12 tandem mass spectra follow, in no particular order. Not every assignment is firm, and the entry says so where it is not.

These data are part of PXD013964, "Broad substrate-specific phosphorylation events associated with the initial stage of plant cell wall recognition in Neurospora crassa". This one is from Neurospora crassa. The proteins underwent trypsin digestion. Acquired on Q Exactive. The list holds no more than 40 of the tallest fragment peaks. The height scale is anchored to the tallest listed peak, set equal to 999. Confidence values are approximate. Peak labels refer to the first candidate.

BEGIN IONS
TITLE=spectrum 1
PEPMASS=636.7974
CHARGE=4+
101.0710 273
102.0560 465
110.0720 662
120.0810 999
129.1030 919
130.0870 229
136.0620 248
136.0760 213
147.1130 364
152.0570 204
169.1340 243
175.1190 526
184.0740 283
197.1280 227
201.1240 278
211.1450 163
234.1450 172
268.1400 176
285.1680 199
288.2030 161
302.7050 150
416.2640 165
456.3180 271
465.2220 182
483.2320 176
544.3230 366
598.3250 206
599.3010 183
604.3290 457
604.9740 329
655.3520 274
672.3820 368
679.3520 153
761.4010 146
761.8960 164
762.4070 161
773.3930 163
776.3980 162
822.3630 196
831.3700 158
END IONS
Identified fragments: 175.12: y1, 288.20: y2, 416.26: y3, 544.32: y4, 672.38: y5, 761.40: y12++, 655.35: y5-NH3, 483.23: b5-H3PO4, 831.37: b15-H3PO4++, 102.06: a1, 101.07: Imm-Q, 110.07: Imm-H, 761.90: y12++ 13C
Sequence: EGGRT(ph)PSEEHDRAQELQQQLR
How sure: 0.80
Lower-ranked matches: EGGRTPS(ph)EEHDRAQELQQQLR (0.05)
These differ only in where the modification sits.

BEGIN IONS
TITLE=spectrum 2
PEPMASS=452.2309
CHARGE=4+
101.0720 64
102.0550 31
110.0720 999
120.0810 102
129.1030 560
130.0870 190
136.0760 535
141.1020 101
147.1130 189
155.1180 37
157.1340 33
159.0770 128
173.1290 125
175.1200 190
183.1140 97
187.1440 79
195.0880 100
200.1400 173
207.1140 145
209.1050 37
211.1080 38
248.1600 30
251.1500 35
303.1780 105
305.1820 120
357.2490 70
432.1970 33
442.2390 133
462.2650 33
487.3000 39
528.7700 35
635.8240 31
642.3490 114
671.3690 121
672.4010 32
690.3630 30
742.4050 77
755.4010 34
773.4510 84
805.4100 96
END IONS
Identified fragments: 147.11: y1, 248.16: y2, 305.18: y3, 442.24: y4, 642.35: y6, 805.41: y7, 528.77: y9++, 635.82: y11++, 129.10: y1-H2O, 130.09: y1-NH3, 211.11: b2-NH3, 200.14: a2, 159.08: int(GT), 195.09: int(GH), 251.15: int(IH), 110.07: Imm-H, 136.08: Imm-Y
Sequence: NLNGHTINHYSIHGTK
How sure: 0.99
Precursor error: -1.3 ppm; Explained intensity: 67%; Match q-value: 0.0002

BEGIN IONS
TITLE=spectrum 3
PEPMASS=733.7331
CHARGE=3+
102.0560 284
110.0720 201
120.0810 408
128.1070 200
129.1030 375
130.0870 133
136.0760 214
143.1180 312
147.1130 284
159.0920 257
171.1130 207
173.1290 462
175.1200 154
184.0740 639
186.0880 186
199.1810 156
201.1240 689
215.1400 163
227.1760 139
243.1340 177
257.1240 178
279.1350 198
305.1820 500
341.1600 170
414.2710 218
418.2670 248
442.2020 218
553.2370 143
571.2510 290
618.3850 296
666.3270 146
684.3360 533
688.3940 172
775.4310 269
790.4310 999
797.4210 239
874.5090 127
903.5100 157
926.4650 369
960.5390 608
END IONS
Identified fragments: 147.11: y1, 305.18: y3, 418.27: y4, 618.39: y6, 790.43: y8, 903.51: y9, 960.54: y10, 201.12: b2, 129.10: y1-H2O, 130.09: y1-NH3, 173.13: a2, 341.16: int(PGW), 571.25: int(PGWTE), 684.34: int(PGWTEL), 102.06: Imm-E, 159.09: Imm-W
Sequence: VTPGWTELIELGIGDSLLSAK
How sure: 0.90
Precursor error: -2.7 ppm; Explained intensity: 54%; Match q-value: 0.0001

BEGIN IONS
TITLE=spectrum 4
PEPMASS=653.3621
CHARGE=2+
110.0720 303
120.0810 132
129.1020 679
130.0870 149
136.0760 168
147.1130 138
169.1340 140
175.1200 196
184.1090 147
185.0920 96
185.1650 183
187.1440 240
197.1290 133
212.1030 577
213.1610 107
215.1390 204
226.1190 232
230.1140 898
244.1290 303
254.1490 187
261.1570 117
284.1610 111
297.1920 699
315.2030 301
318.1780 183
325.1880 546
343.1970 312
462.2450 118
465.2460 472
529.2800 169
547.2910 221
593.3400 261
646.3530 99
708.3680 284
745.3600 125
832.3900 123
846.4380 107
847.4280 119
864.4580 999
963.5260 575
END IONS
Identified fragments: 147.11: y1, 261.16: y2, 318.18: y3, 465.25: y4, 593.34: y5, 708.37: y6, 864.46: y8, 963.53: y9, 230.11: b3, 343.20: b4, 129.10: y1-H2O, 130.09: y1-NH3, 244.13: y2-NH3, 847.43: y8-NH3, 212.10: b3-H2O, 325.19: b4-H2O, 315.20: a4, 185.17: int(LV-CO), 187.14: int(TL-CO), 197.13: int(TL-H2O), 213.16: int(LV), 215.14: int(TL), 120.08: Imm-F
Sequence: AGTLVGVDKFGNK
How sure: 0.99
Precursor error: +0.6 ppm; Explained intensity: 71%; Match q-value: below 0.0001

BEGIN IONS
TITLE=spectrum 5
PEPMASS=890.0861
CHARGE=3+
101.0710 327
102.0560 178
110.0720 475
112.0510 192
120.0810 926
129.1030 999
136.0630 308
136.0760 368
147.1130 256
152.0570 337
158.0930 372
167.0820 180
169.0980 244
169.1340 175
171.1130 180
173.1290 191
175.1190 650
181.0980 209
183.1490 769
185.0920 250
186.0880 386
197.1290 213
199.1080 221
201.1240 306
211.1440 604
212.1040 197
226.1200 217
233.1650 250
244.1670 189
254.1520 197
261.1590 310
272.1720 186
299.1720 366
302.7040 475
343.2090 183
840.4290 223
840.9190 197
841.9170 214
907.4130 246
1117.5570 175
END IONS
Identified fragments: 147.11: y1, 907.41: y8, 1117.56: y10, 261.16: b2, 129.10: y1-H2O, 233.17: a2, 101.07: Imm-Q, 102.06: Imm-E, 120.08: Imm-F
Sequence: FLTPLPSSSDPIDT(ph)PLSSQETNNK
How sure: 0.35
Lower-ranked matches: FLT(ph)PLPSSSDPIDTPLSSQETNNK (0.10); FLTPLPSSS(ph)DPIDTPLSSQETNNK (0.05)
These differ only in where the modification sits.

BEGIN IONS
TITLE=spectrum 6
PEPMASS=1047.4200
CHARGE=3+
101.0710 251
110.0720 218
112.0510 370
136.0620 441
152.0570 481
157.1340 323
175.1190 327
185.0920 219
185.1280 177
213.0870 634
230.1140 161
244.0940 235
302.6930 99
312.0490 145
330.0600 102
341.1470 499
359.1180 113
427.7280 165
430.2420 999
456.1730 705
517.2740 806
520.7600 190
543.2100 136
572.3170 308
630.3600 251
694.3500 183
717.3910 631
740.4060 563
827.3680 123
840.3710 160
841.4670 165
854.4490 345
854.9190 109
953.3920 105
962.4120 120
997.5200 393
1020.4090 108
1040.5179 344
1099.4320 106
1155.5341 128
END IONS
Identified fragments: 175.12: y1, 430.24: y4, 517.27: y5, 630.36: y6, 717.39: y7, 854.45: y8, 427.73: y8++, 1040.52: y10, 520.76: y10++, 1155.53: y11, 185.13: b2, 157.13: a2, 185.09: int(SP), 213.09: int(PD), 244.09: int(DQ), 341.15: int(PDQ), 359.12: int(DQD), 456.17: int(PDQD), 101.07: Imm-Q, 110.07: Imm-H
Sequence: IAPDQDSTSADEDTS(ph)ENEDGEHSLSPGTR
How sure: 0.35
Lower-ranked matches: IAPDQDS(ph)TSADEDTSENEDGEHSLSPGTR (0.15); IAPDQDSTS(ph)ADEDTSENEDGEHSLSPGTR (0.15); IAPDQDSTSADEDT(ph)SENEDGEHSLSPGTR (0.15)
These differ only in where the modification sits.

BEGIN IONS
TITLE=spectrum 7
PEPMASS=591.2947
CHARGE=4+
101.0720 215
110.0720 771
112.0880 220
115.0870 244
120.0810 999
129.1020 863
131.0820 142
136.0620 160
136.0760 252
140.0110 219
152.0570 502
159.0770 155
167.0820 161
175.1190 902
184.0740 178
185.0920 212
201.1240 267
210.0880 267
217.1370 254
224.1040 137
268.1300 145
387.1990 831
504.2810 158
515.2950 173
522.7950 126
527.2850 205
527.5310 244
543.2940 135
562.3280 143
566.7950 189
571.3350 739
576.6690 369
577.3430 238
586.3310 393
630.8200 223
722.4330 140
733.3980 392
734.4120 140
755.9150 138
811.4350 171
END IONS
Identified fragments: 175.12: y1, 387.20: y3, 515.30: y4, 586.33: y5, 733.40: y6, 755.92: y13++, 504.28: y13+++, 159.08: b2, 543.29: y9-NH3++, 811.44: y14-NH3++, 131.08: a2, 566.80: prec-H3PO4++++, 201.12: int(SL), 527.29: int(PTSLQ), 101.07: Imm-Q, 110.07: Imm-H, 112.09: Imm-R-NH3, 120.08: Imm-F
Sequence: ASS(ph)PTSLQASHLQQLFAKPDR
How sure: 0.55
Lower-ranked matches: ASSPTS(ph)LQASHLQQLFAKPDR (0.20); ASSPT(ph)SLQASHLQQLFAKPDR (0.10)
These differ only in where the modification sits.

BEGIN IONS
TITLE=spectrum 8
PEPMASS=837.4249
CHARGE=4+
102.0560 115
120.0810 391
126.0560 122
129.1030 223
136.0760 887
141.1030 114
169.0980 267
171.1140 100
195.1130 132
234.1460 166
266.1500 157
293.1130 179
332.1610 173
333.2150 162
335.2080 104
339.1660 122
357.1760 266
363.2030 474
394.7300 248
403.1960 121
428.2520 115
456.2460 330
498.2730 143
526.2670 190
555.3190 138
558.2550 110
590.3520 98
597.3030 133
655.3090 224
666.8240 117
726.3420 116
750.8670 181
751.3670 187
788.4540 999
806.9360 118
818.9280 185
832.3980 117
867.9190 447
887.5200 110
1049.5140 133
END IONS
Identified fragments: 234.15: y2, 333.22: y3, 590.35: y6, 788.45: y8, 394.73: y8++, 887.52: y9, 806.94: y16++, 666.82: b13++, 750.87: b15++, 832.40: b16++, 867.92: b17++, 129.10: y1-H2O, 818.93: b17-H3PO4++, 141.10: int(PA-CO), 169.10: int(PA), 171.11: int(AV), 195.11: int(PP), 266.15: int(PAP), 293.11: int(YE), 332.16: int(PAY), 357.18: int(PTSA), 363.20: int(PAPP), 403.20: int(PAYA), 456.25: int(PTSAV), 526.27: int(PPPAY), 555.32: int(PTSAVV), 558.26: int(PPAYE), 597.30: int(PPPAYA), 655.31: int(PPPAYE), 102.06: Imm-E, 136.08: Imm-Y, 751.37: b15++ 13C
Sequence: SGKKS(ph)PAPPPAYAPAYAPPPAYEAVPTSAVVSK
How sure: 0.60
Lower-ranked matches: S(ph)GKKSPAPPPAYAPAYAPPPAYEAVPTSAVVSK (0.20); SGKKSPAPPPAY(ph)APAYAPPPAYEAVPTSAVVSK (0.10)
These differ only in where the modification sits.

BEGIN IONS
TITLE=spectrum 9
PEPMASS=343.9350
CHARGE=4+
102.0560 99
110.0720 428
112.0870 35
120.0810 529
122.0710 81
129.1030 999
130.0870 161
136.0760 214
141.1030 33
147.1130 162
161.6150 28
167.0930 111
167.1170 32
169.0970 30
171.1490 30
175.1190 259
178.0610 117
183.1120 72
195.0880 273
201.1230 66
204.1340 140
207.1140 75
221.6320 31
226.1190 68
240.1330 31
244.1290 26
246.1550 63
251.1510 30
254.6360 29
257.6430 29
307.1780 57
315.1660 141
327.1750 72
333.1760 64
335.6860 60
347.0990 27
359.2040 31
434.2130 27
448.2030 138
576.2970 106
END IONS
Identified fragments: 147.11: y1, 204.13: y2, 333.18: y3, 167.09: y3++, 448.20: y4, 576.30: y5, 195.09: b2, 129.10: y1-H2O, 130.09: y1-NH3, 315.17: y3-H2O, 244.13: int(KD), 102.06: Imm-E, 110.07: Imm-H, 120.08: Imm-F
Sequence: GHKFEVVKDEGK
How sure: 0.99
Precursor error: -2.7 ppm; Explained intensity: 67%; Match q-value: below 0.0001

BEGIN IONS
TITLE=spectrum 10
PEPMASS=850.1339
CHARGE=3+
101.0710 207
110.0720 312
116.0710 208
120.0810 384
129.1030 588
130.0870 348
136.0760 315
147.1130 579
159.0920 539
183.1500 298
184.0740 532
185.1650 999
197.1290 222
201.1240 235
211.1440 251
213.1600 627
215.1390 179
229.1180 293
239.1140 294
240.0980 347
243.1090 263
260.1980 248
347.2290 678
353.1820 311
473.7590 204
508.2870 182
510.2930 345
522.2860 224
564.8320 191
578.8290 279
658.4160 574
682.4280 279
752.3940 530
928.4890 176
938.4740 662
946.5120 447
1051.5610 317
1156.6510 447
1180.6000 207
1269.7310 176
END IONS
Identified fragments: 147.11: y1, 260.20: y2, 347.23: y3, 510.29: y4, 752.39: y6, 938.47: y7, 1051.56: y8, 1180.60: y9, 213.16: b2, 946.51: b9, 473.76: b9++, 522.29: b10++, 1156.65: b11, 578.83: b11++, 1269.73: b12, 129.10: y1-H2O, 130.09: y1-NH3, 185.17: a2, 183.15: int(PL-CO), 201.12: int(SL), 211.14: int(PL), 229.12: int(VE), 243.11: int(NQ), 101.07: Imm-Q, 110.07: Imm-H, 136.08: Imm-Y, 159.09: Imm-W
Sequence: LVANPLHNSPLLVELWNQYSLK
How sure: 0.99
Precursor error: -2.0 ppm; Explained intensity: 73%; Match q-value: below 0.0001

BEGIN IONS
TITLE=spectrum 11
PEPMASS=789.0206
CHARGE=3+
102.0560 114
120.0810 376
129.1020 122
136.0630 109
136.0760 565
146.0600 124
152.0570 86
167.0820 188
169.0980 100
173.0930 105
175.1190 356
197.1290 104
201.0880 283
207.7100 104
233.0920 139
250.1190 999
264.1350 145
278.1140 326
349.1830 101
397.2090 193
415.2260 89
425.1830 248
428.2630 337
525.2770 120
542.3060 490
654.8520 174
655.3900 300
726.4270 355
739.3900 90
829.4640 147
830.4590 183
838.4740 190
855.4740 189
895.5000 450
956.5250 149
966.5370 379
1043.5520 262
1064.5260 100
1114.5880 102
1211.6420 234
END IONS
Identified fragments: 175.12: y1, 428.26: y4, 542.31: y5, 655.39: y6, 726.43: y7, 855.47: y8, 956.53: y9, 1043.55: y10, 1114.59: y11, 1211.64: y12, 654.85: y13++, 278.11: b2, 425.18: b3, 525.28: y5-NH3, 250.12: a2, 169.10: int(PA), 173.09: int(EA-CO), 197.13: int(PV), 201.09: int(EA), 102.06: Imm-E, 120.08: Imm-F, 136.08: Imm-Y
Sequence: NYFTNSYS(ph)PPASTEAINGPVR
How sure: 0.65
Lower-ranked matches: NYFTNS(ph)YSPPASTEAINGPVR (0.15); NYFTNSY(ph)SPPASTEAINGPVR (0.10)
These differ only in where the modification sits.

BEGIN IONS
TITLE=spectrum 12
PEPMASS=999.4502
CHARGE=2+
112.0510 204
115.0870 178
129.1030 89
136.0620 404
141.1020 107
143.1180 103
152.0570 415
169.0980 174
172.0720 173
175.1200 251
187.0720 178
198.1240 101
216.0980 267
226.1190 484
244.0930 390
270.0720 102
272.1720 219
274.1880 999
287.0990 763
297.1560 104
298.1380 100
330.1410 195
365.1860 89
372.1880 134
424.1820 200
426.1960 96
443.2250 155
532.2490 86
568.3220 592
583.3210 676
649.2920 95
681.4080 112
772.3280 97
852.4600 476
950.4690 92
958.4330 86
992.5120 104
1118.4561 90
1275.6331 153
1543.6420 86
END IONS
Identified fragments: 175.12: y1, 274.19: y2, 583.32: y5, 852.46: y8, 172.07: b2, 287.10: b3, 372.19: y3-NH3, 992.51: y10-H3PO4, 1275.63: y13-H3PO4, 270.07: b3-NH3, 950.47: prec-H3PO4++, 141.10: int(PA-CO), 169.10: int(PA), 187.07: int(AD), 198.12: int(PQ-CO), 226.12: int(PQ), 244.09: int(ADG), 297.16: int(QPA)
Sequence: GNDLPQPADGT(ph)PTAPPDVR
How sure: 0.90
Precursor error: -1.7 ppm; Explained intensity: 58%; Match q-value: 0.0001